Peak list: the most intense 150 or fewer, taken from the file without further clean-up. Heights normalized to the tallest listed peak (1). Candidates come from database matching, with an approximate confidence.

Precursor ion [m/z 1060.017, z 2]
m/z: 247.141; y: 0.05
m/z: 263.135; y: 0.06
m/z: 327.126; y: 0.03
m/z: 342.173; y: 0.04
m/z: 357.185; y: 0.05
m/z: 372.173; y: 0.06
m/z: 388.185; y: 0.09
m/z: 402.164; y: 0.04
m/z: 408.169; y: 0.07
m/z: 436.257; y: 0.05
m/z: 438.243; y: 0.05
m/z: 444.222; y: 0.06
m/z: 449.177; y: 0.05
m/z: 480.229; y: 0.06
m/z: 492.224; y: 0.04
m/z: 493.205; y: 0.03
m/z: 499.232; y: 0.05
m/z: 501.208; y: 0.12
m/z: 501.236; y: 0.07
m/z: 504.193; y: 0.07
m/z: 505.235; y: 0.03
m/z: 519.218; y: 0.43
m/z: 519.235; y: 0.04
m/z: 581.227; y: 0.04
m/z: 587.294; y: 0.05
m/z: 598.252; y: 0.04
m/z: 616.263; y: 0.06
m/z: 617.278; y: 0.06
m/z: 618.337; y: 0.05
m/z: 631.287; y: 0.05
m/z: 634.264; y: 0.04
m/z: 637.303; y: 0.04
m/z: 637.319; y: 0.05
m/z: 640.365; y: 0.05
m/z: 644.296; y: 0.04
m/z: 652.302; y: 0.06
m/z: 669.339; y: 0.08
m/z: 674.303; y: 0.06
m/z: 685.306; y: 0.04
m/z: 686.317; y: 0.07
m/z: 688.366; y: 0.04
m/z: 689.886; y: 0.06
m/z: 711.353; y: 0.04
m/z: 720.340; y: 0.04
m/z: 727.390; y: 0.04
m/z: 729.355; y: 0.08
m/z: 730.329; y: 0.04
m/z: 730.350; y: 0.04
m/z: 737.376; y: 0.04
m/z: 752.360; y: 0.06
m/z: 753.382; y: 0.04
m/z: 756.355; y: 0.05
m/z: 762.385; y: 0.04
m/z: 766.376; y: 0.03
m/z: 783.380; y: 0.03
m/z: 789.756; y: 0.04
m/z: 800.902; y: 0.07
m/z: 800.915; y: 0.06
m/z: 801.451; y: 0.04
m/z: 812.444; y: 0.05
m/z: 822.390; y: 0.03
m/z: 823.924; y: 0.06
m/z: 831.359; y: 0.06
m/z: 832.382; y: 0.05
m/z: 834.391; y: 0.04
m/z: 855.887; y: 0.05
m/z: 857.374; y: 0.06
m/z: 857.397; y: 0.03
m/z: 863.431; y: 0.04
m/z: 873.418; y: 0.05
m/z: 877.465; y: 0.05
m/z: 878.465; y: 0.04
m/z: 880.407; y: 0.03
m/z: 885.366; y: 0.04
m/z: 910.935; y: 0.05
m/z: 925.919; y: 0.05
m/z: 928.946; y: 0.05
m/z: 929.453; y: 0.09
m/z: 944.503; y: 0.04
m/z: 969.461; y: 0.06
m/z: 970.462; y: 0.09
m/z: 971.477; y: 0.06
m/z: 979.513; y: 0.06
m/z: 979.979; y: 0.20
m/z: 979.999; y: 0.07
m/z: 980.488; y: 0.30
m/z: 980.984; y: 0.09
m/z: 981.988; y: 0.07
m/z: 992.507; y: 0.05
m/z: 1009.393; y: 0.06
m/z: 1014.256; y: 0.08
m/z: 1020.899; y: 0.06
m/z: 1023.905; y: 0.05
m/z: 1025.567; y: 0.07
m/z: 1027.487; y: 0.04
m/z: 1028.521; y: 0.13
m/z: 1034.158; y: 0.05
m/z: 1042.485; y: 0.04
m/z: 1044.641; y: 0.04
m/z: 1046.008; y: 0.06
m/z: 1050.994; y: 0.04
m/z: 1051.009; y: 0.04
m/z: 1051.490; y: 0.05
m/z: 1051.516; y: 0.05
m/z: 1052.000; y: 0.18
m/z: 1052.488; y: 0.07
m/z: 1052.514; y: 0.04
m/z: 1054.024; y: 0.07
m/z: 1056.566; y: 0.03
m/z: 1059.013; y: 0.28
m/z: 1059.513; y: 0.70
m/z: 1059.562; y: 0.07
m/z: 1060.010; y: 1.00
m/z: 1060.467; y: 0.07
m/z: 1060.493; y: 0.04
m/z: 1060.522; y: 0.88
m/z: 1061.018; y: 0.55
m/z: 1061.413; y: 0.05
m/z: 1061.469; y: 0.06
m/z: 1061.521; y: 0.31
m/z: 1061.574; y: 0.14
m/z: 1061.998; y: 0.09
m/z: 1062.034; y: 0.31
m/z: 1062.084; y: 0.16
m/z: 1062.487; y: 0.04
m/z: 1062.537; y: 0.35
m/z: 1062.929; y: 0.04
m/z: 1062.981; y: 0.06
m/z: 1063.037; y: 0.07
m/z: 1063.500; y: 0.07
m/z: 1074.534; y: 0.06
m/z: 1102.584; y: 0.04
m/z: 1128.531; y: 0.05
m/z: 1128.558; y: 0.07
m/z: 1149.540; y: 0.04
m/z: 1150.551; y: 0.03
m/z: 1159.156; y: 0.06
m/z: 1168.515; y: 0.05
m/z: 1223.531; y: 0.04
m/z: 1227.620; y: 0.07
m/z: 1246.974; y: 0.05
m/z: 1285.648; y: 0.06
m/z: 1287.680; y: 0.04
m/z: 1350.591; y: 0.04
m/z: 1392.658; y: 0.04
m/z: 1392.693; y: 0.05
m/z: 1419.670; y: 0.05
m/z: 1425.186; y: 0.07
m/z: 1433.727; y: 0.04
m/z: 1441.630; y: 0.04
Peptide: TGTQMPIYVTGITNHQNPF (confident)
Mods: none
Theoretical neutral mass: 2118.0204 Da
Matched intensity: 22%
Backbone bonds with an ion: 12 of 18
Protein: Nuclear pore membrane glycoprotein 210 (NUP210, Q8TEM1)
Residues: 1181-1199
Protein's organism: Homo sapiens
Neutral mass: 2118.019 Da
Termini: one end was not made by the enzyme
Peak labels: 263.135 -> y(2), 388.185 -> b(4), 501.208 -> b(5)-H2O, 505.235 -> y(4), 519.218 -> b(5), 598.252 -> b(6)-H2O, 616.263 -> b(6), 711.353 -> b(7)-H2O, 729.355 -> b(7), 756.355 -> y(6), 800.915 -> y(14)++, 857.374 -> y(7), 863.431 -> b(16)-NH3++, 928.946 -> b(17)++, 929.453 -> b(17)++ 13C, 970.462 -> y(8), 1027.487 -> y(9), 1051.009 -> precursor-H2O++, 1051.516 -> precursor-H2O++ 13C, 1060.010 -> precursor++, 1074.534 -> b(10)-H2O, 1128.531 -> y(10), 1149.540 -> b(11), 1150.551 -> b(11) 13C, 1227.620 -> y(11)

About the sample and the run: Organism(s): Homo sapiens. Recorded for this sample: material: esophagogastric junction tissue. Protein digestion was performed with trypsin. What were the spectra measured on? autoflex.